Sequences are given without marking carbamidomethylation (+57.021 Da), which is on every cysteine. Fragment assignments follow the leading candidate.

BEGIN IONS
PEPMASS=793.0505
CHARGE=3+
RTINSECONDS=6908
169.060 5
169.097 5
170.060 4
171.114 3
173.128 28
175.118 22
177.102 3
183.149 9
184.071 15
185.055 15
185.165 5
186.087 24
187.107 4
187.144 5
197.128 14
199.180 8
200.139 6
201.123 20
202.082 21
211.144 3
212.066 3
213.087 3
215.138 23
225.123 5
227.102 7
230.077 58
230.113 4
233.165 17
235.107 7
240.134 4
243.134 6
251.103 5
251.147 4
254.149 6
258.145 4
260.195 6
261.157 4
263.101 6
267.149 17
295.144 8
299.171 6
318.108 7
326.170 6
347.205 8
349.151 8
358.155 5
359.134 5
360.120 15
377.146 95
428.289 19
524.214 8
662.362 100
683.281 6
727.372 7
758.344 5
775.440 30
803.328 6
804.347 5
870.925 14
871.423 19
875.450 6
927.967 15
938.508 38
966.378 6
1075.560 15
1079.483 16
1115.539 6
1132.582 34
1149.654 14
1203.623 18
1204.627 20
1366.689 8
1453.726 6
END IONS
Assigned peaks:
y1: 175.12
y3: 347.21
y6: 662.36
y7: 775.44
y8: 938.51
y9: 1075.56
y10: 1132.58
y11: 1203.62
y12: 1366.69
y13: 1453.73
y13²⁺: 727.37
y16²⁺: 870.93
b2: 230.08
b3: 377.15
b4: 524.21
b2-H2O: 212.07
b3-H2O: 359.13
b3-NH3: 360.12
a2: 202.08
a3: 349.15
int. PA: 169.10
int. IP-CO: 183.15
int. IT-CO: 187.14
int. IT-H2O: 197.13
int. IP: 211.14
int. IT: 215.14
int. YA: 235.11
int. SY: 251.10
int. DF: 263.10
int. FF-CO: 267.15
int. FF: 295.14
y16²⁺+i: 871.42
y11+i: 1204.63
Leading candidate: NDFFITGESYAGHYIPAFATR (probable)
Modifications: none; Elemental formula: C111H153N27O32; Theoretical neutral mass: 2376.1175 Da; Error: +5.1 ppm; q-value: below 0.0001; Order taken from the database: N1-D2, T6-E8, P16-F18, A19-T20

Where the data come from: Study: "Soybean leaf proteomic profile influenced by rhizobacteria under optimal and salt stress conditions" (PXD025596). Source organism: Glycine max. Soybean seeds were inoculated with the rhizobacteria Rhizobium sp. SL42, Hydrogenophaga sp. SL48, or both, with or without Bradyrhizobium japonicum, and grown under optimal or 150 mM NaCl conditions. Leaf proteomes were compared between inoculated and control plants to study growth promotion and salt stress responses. Conditions of this sample: material: leaf; setting: growth chamber, vermiculite; time: 28 days after planting. The protease used was trypsin. Instrument used: Q Exactive HF.